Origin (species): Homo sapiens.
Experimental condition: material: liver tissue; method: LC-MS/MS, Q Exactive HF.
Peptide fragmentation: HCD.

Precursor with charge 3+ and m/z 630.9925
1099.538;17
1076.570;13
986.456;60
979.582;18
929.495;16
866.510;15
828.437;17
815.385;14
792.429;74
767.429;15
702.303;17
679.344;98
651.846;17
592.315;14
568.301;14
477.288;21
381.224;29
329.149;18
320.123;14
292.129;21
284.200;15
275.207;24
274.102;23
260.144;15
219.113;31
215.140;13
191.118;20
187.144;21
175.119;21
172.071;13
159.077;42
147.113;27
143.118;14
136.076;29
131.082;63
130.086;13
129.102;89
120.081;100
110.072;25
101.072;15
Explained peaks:
| m/z | ion |
|---|---|
| 129.102 | y_1-H2O |
| 130.086 | y_1-NH3 |
| 131.082 | a_2 |
| 147.113 | y_1 |
| 159.077 | b_2 |
| 172.071 | internal NG |
| 260.144 | internal MK |
| 274.102 | internal SDA |
| 275.207 | y_2 |
| 477.288 | y_4 |
| 592.315 | y_5 |
| 679.344 | y_6 |
| 702.303 | b_7 |
| 792.429 | y_7 |
| 815.385 | b_8 |
| 986.456 | b_10 |
| 1076.570 | y_10 |
| 1099.538 | b_11 |
Likeliest peptide: SANGDKEIGNIISDAMKK 99%
Elemental formula: C78H135N23O29S; Monoisotopic mass: 1889.9517 Da; Bond coverage: 10 of 17; Protein: 60 kDa heat shock protein, mitochondrial (HSPD1, P10809); Protein positions: 175-192; Neutral mass: 1889.956 Da